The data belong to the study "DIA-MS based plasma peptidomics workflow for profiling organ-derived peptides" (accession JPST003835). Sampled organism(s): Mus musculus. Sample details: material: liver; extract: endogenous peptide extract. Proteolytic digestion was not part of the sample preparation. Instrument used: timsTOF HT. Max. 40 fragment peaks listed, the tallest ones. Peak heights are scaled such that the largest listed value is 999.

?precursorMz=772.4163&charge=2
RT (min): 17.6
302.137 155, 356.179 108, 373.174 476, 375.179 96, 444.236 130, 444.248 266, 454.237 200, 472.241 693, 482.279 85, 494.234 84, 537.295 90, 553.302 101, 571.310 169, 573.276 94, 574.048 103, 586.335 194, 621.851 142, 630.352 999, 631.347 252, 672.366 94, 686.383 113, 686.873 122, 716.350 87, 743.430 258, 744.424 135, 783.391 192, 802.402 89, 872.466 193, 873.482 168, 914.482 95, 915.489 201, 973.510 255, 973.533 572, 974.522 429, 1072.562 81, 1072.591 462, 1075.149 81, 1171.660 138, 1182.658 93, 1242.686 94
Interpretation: TAEAVVTEIPKEEK (secure)
Molecular formula: C67H114N16O25
Error: +2.6 ppm
Cleavages seen: 8 of 13
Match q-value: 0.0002
Taxon: Mus musculus
Order not fixed by the main ion series: T1-A2, P10-K14
Peak annotations: b(3) (302.137), b(4) (373.174), a(5) (444.248), b(5)-H2O (454.237), b(5) (472.241), b(6)-H2O (553.302), b(6) (571.310), y(10)(2+) (586.335), y(11)(2+) (621.851), y(5) (630.352), b(7) (672.366), y(12)(2+) (686.383), y(6) (743.430), b(8)-H2O (783.391), y(7) (872.466), b(9) (914.482), y(8) (973.510), y(9) (1072.591), y(10) (1171.660), y(11) (1242.686)